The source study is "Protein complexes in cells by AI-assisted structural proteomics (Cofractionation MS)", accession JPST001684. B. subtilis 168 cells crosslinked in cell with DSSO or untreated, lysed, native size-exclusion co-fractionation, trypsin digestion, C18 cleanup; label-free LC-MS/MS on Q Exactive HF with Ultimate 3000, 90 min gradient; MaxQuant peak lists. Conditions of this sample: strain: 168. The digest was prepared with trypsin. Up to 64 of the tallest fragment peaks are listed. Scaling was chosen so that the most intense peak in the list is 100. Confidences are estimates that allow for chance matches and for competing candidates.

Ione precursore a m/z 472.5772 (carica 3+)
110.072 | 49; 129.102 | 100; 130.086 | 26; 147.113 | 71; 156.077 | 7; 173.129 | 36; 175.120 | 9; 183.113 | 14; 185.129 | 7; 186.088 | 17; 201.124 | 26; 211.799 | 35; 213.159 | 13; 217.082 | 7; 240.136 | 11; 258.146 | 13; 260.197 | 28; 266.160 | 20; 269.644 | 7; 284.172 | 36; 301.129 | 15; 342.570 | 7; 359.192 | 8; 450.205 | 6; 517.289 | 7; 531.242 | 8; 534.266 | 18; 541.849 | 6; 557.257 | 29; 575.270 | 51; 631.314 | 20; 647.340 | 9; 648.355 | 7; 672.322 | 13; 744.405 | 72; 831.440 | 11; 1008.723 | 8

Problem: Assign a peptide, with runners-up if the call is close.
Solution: KETDTPPLSYHK (99%)

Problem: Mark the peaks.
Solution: 110.072 Imm-H | 129.102 y1-H2O | 130.086 y1-NH3 | 147.113 y1 | 173.129 int. LS-CO | 183.113 int. LS-H2O | 201.124 int. LS | 217.082 int. TD | 240.136 b2-H2O | 258.146 b2 | 266.160 y2-H2O | 284.172 y2 | 301.129 int. YH | 359.192 b3 | 534.266 y4 | 557.257 b5-H2O | 575.270 b5 | 647.340 y5 | 672.322 b6 | 744.405 y6